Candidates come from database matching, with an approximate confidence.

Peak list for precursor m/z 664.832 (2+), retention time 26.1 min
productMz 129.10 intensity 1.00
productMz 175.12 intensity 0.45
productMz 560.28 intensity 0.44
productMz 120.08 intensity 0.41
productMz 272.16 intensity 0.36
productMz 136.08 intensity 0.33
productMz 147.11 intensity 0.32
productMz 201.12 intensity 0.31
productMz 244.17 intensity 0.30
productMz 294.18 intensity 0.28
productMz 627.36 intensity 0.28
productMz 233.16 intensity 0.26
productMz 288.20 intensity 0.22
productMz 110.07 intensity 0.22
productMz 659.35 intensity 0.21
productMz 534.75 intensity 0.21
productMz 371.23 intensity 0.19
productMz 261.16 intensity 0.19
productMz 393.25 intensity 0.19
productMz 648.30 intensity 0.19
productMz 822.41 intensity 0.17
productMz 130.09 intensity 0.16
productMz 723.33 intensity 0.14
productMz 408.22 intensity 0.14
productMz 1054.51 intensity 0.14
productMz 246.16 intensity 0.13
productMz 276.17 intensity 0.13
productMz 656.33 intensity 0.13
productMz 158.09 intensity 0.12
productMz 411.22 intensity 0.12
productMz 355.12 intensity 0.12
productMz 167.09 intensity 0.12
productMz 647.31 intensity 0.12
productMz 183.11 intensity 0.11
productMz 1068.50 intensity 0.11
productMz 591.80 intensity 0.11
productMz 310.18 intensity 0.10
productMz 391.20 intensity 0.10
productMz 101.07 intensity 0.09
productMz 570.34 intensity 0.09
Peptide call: FLSC[Carbamidomethyl]H[Carbamidomethyl]GPLANR
Reliability: 90%
Lower-ranked matches: nothing close
Modified residues: carbamidomethylation on C4 and carbamidomethylation on H5 | Chemical formula: C57H89N19O16S | Theoretical neutral mass: 1327.6455 Da | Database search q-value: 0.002 | Residues the ladder does not order: F1-L2, S3-C4, P7-N10
Interpreted peaks:
productMz 129.10 intensity 1.00 ion unknown
productMz 175.12 intensity 0.45 ion y1
productMz 560.28 intensity 0.44 ion unknown
productMz 120.08 intensity 0.41 ion immonium F
productMz 272.16 intensity 0.36 ion unknown
productMz 136.08 intensity 0.33 ion unknown
productMz 147.11 intensity 0.32 ion unknown
productMz 201.12 intensity 0.31 ion unknown
productMz 244.17 intensity 0.30 ion unknown
productMz 294.18 intensity 0.28 ion unknown
productMz 627.36 intensity 0.28 ion y6
productMz 233.16 intensity 0.26 ion a2
productMz 288.20 intensity 0.22 ion unknown
productMz 110.07 intensity 0.22 ion immonium H
productMz 659.35 intensity 0.21 ion unknown
productMz 534.75 intensity 0.21 ion y9++
productMz 371.23 intensity 0.19 ion unknown
productMz 261.16 intensity 0.19 ion b2
productMz 393.25 intensity 0.19 ion unknown
productMz 648.30 intensity 0.19 ion unknown
productMz 822.41 intensity 0.17 ion unknown
productMz 130.09 intensity 0.16 ion unknown
productMz 723.33 intensity 0.14 ion unknown
productMz 408.22 intensity 0.14 ion unknown
productMz 1054.51 intensity 0.14 ion unknown
productMz 246.16 intensity 0.13 ion unknown
productMz 276.17 intensity 0.13 ion unknown
productMz 656.33 intensity 0.13 ion p-NH3++
productMz 158.09 intensity 0.12 ion y1-NH3
productMz 411.22 intensity 0.12 ion y7++
productMz 355.12 intensity 0.12 ion unknown
productMz 167.09 intensity 0.12 ion unknown
productMz 647.31 intensity 0.12 ion unknown
productMz 183.11 intensity 0.11 ion unknown
productMz 1068.50 intensity 0.11 ion y9
productMz 591.80 intensity 0.11 ion unknown
productMz 310.18 intensity 0.10 ion unknown
productMz 391.20 intensity 0.10 ion unknown
productMz 101.07 intensity 0.09 ion unknown
productMz 570.34 intensity 0.09 ion y5

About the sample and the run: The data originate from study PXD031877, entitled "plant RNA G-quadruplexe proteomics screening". Source organism: Arabidopsis thaliana. Conditions of this sample: material: 7-day-old seedling lysate. The peptides result from digestion with trypsin. Instrument of acquisition: Q Exactive HF-X.